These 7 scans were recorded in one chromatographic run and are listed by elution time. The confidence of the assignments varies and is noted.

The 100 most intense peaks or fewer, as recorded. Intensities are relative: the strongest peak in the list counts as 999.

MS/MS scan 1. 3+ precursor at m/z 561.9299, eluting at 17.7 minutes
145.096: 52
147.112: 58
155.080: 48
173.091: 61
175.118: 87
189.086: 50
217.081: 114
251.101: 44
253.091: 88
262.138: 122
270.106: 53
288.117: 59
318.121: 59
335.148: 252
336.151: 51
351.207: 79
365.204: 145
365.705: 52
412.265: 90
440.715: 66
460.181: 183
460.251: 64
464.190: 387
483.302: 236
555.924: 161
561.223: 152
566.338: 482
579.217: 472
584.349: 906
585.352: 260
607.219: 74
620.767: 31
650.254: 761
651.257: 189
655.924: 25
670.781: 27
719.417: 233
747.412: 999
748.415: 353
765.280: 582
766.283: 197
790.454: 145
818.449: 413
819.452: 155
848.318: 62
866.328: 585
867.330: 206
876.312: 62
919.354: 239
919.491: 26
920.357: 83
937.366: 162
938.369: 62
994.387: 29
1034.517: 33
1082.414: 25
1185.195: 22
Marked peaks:
y(1) +R 175.118
y(2) +C[+57.0215] 335.148
y(3) +E 464.190
y(4) +D 579.217
y(5) +A 650.254
y(6) +D 765.280
y(7) +T 866.328
y(8) +A 937.366
b(3) +[+57.0215]-RVV 412.265
b(4) +A 483.302
b(5) +T 584.349
b(6) +Y 747.412
b(7) +A 818.449
b(8) +T 919.491
b(8)^2 460.251
b(9) +D 1034.517
y(2)-NH3 318.121
y(7)-H2O 848.318
y(8)-H2O 919.354
y(8)-H2O^2 460.181
y(9)-H2O 1082.414
b(5)-H2O 566.338
b(6)-H2O^2 365.204
a(6) 719.417
a(7) 790.454
prec-H2O^3 555.924
internal-AT-CO 145.096
internal-AT-H2O 155.080
internal-AT 173.091
internal-TD-CO 189.086
internal-TD 217.081
internal-ATD-H2O 270.106
internal-ATD 288.117
y(2) isotope 336.151
b(6)-H2O^2 isotope 365.705
b(5) isotope 585.352
y(5) isotope 651.257
b(6) isotope 748.415
y(6) isotope 766.283
b(7) isotope 819.452
y(7) isotope 867.330
y(8)-H2O isotope 920.357
y(8) isotope 938.369
Peptide: [+57.0215]-RVVATYATDADEC[+57.0215]R
Certainty: 0.70

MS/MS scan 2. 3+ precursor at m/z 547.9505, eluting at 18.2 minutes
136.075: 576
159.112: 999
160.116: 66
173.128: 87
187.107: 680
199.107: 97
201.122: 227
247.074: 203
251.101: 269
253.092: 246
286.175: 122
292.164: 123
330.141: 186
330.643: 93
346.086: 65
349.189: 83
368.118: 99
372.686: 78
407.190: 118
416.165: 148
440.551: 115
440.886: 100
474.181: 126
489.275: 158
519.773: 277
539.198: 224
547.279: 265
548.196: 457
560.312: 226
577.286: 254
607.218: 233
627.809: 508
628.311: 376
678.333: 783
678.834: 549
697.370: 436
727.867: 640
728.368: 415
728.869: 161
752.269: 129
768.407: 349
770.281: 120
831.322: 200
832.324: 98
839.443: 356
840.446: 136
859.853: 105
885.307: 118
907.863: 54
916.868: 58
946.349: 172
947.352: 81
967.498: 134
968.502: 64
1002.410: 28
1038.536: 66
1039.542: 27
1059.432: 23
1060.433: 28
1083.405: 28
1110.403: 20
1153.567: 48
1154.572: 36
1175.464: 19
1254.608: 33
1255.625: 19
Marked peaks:
y(5) 489.275
y(6) +A 560.312
y(7) +H 697.370
y(7)^2 349.189
y(8) +A 768.407
y(9) +A 839.443
y(10) +Q 967.498
y(11) +A 1038.536
y(11)^2 519.773
y(12) +D 1153.567
y(12)^2 577.286
y(13) +T 1254.608
y(13)^2 627.809
y(14)^2 +T 678.333
y(15)^2 +V 727.867
b(2) +SV 187.107
b(3) +V 286.175
a(2) 159.112
internal-VT-CO 173.128
internal-VT 201.122
a(2) isotope 160.116
y(13)^2 isotope 628.311
y(14)^2 isotope 678.834
y(15)^2 isotope 728.368
y(15)^2 2nd isotope 728.869
y(9) isotope 840.446
y(10) isotope 968.502
y(11) isotope 1039.542
y(12) isotope 1154.572
Peptide: SVVTTDAQAAHAAGVSR isolated at M+1
Certainty: 0.99
Modifications: none
Source protein: Delta(24)-sterol reductase (MSMEG_6283, A0R5R4)
Protein positions: 2-18

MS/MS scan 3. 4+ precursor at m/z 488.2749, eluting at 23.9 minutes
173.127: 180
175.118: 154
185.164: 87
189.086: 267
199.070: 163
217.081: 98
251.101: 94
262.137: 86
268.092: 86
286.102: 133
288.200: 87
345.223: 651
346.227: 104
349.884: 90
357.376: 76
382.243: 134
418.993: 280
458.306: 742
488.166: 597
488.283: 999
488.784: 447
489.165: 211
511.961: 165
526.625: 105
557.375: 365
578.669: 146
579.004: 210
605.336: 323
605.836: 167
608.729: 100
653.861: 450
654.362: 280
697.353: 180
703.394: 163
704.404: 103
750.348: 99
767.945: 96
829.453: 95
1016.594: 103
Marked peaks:
y(1) +R 175.118
y(2) +I 288.200
y(3) +G 345.223
y(4) +I 458.306
y(5) +V 557.375
y(11)^2 605.336
y(12)^2 +P 653.861
y(13)^2 +V 703.394
y(14)^3 +K 511.961
y(16)^3 +SL 578.669
b(2) +DT 217.081
b(13)^2 697.353
b(2)-H2O 199.070
b(3)-H2O 286.102
a(2) 189.086
y(3) isotope 346.227
y(16)^3 isotope 579.004
y(11)^2 isotope 605.836
y(12)^2 isotope 654.362
Peptide: DTSLKVPH[+57.0215]GESGKVIGIR
Certainty: 0.50
Alternative assignments: DTSLKVPHGESGK[+57.0215]VIGIR 0.15; DTSLKVPHGE[+57.0215]SGKVIGIR 0.05
These differ only in where the modification sits.

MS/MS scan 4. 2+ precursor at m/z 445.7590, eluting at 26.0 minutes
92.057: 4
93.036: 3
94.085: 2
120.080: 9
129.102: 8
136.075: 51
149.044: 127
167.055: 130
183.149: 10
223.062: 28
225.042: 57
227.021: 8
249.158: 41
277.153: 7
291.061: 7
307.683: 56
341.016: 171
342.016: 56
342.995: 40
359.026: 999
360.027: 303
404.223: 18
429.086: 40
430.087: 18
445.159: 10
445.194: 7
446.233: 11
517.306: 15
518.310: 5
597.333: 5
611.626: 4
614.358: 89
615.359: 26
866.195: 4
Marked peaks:
y(3) +QTR 404.223
y(4) +L 517.306
y(5) +P 614.358
y(5)^2 307.683
b(2) +IY 277.153
b(5)-H2O 597.333
a(2) 249.158
imm. Y 136.075
y(4) isotope 518.310
y(5) isotope 615.359
Peptide: IYPLQTR
Certainty: 0.80

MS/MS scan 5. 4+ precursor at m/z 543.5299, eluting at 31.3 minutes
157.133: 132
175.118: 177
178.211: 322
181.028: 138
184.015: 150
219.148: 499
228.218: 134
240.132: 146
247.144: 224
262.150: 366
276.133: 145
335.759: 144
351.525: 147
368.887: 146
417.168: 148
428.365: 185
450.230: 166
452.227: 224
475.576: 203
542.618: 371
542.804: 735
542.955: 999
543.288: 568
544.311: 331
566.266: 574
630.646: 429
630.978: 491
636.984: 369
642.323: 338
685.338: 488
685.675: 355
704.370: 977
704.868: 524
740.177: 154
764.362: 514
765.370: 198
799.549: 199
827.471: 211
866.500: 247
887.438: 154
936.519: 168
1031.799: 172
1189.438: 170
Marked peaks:
y(1) +R 175.118
y(2) +S 262.150
y(3) +W[+3.9949] 452.227
y(4) +N 566.266
y(6) +PT 764.362
y(16)^3 642.323
b(2) +VF 247.144
b(12)^2 704.370
a(2) 219.148
internal-FQ 276.133
b(12)^2 isotope 704.868
y(6) isotope 765.370
Peptide: VFQVLRAPHTEEPTNW[+3.9949]SR
Certainty: 0.40

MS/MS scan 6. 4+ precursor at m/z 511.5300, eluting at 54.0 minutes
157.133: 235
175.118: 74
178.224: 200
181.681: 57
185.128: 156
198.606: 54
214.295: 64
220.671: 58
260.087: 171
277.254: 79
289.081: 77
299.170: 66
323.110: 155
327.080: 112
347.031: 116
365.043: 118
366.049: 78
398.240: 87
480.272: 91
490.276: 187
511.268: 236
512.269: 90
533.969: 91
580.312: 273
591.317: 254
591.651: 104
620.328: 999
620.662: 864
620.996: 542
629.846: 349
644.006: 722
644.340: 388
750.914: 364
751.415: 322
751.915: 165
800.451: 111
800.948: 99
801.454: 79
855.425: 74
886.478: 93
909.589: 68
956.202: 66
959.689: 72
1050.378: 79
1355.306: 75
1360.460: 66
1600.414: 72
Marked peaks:
y(1) +R 175.118
y(3) +LW[+15.9949] 490.276
y(7)^2 480.272
y(9)^2 +AE 580.312
y(10)^2 +V 629.846
y(12)^2 +NK 750.914
y(13)^2 +V 800.451
y(13)^3 533.969
y(15)^2 +GD 886.478
y(15)^3 591.317
y(16)^3 +S 620.328
y(17)^3 +A 644.006
b(2) +LA 185.128
a(2) 157.133
internal-SGD 260.087
y(15)^3 isotope 591.651
y(16)^3 isotope 620.662
y(16)^3 2nd isotope 620.996
y(17)^3 isotope 644.340
y(12)^2 isotope 751.415
y(12)^2 2nd isotope 751.915
y(13)^2 isotope 800.948
y(13)^2 2nd isotope 801.454
Peptide: LASGDVNKVAEVVRDLW[+15.9949]R
Certainty: 0.70

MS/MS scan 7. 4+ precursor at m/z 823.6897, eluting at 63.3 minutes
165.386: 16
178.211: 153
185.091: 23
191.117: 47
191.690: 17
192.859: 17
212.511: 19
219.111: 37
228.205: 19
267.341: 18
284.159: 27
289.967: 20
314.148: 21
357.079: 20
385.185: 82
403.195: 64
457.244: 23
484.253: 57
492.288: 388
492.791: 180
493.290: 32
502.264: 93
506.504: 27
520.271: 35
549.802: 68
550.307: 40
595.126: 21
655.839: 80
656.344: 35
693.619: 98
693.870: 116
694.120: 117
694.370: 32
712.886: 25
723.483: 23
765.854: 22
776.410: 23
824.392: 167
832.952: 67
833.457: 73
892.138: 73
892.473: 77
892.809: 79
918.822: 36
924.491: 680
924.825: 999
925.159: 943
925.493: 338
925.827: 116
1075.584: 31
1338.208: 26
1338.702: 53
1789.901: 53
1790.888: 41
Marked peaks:
y(10)^2 492.288
y(11)^2 +D 549.802
y(13)^2 +PD 655.839
y(15)^2 +QI 776.410
y(16)^2 +L 832.952
y(25)^3 892.138
y(26)^3 +P 924.491
b(2) +AF 219.111
b(5) +TTV 520.271
b(4)-H2O 403.195
b(5)-H2O 502.264
a(2) 191.117
y(10)^2 isotope 492.791
y(10)^2 2nd isotope 493.290
y(11)^2 isotope 550.307
y(13)^2 isotope 656.344
y(16)^2 isotope 833.457
y(25)^3 isotope 892.473
y(25)^3 2nd isotope 892.809
y(26)^3 isotope 924.825
y(26)^3 2nd isotope 925.159
y(26)^3 3rd isotope 925.493
Peptide: AFTTVPPELADQLKDLQIPDDPASAIAAARR isolated at M+1
Certainty: 0.85
Alternative assignments: AFTTVPPELADQ[+0.9840]LKDLQIPDDPASAIAAARR 0.05
The extra dalton could be deamidation or an isotope peak.
Modifications: none
Source protein: LGFP repeat protein (MSMEG_2739, A0QVY4)
Protein positions: 200-230

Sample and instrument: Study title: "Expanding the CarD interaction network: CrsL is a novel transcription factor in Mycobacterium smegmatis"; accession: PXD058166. Taxon: Mycolicibacterium smegmatis. FLAG pull-downs were used to find interaction partners of the essential transcription factor CarD and of ApeB in Mycobacterium smegmatis. Eluates from CarD-FLAG, ApeB-FLAG and untagged wild-type strains were analysed at exponential and stationary growth phase, one run each. Protein digestion was performed with trypsin. Mass spectrometer Orbitrap Fusion Lumos, fragmentation HCD.